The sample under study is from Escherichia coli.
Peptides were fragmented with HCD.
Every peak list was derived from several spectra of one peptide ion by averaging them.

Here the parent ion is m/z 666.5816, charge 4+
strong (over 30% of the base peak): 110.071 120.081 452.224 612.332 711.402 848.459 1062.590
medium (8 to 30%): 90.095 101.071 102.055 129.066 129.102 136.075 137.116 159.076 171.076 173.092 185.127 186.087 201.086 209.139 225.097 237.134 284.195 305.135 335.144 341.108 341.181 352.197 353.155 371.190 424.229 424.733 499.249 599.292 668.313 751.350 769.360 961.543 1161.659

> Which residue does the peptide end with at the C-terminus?
That is arginine (R).

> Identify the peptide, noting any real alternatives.
HSQVFSTAEDNQSAVTIHVLQGER(+10.01) (very strong, 99%)

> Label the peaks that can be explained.
- 185.127: y1
- 371.190: y3
- 499.249: y4
- 612.332: y5
- 711.402: y6
- 848.459: y7
- 424.733: y7²⁺
- 961.543: y8
- 1062.590: y9
- 1161.659: y10
- 225.097: b2
- 353.155: b3
- 452.224: b4
- 599.292: b5
- 335.144: b3-H2O
- 668.313: b6-H2O
- 769.360: b7-H2O
- 424.229: a4
- 159.076: int. SA
- 173.092: int. TA
- 186.087: int. QG
- 201.086: int. AE
- 209.139: int. HV-CO
- 237.134: int. HV
- 352.197: int. TIH
- 101.071: imm(Q)
- 102.055: imm(E)
- 110.071: imm(H)
- 120.081: imm(F)